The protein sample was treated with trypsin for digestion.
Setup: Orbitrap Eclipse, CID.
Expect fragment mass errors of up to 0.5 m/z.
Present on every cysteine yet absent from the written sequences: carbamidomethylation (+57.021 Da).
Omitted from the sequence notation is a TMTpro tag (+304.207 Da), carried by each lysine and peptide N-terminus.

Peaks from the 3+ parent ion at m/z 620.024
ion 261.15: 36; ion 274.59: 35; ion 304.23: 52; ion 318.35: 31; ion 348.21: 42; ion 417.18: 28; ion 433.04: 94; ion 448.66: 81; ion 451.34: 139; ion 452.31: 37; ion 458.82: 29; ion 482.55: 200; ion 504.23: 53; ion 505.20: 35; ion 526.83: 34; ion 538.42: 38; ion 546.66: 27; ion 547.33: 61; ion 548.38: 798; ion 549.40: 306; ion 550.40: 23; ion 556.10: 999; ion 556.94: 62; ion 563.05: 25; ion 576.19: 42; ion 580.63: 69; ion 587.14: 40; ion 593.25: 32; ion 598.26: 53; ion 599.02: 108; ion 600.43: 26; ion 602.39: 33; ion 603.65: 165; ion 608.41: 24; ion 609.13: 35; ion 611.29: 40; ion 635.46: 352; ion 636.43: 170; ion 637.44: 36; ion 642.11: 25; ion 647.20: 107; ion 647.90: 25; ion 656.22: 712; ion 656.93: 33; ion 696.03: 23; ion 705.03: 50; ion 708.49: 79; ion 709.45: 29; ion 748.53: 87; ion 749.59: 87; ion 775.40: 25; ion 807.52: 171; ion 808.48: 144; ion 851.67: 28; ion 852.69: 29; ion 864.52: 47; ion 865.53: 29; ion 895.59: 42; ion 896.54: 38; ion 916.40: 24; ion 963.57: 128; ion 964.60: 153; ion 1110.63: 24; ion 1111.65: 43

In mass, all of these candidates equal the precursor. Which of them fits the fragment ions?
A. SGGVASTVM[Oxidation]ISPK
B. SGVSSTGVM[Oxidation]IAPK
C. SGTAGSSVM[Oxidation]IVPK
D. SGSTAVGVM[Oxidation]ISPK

The answer is D, SGSTAVGVM[Oxidation]ISPK. Ion matches (b and y): 12 for A, 6 for B, 9 for C and 17 for D.

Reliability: secure, 99%
Identified fragments: {"433.04": "b7 2+", "451.34": "y1", "452.31": "y1 13C", "482.55": "b8 2+", "548.38": "y2", "549.40": "y2 13C", "556.10": "b9 2+", "603.65": "b10-H2O 2+", "635.46": "y3", "636.43": "y3 13C", "656.22": "b11 2+", "708.49": "b5", "709.45": "b5 13C", "748.53": "y4", "807.52": "b6", "864.52": "b7", "865.53": "b7 13C", "895.59": "y5", "963.57": "b8", "1110.63": "b9"}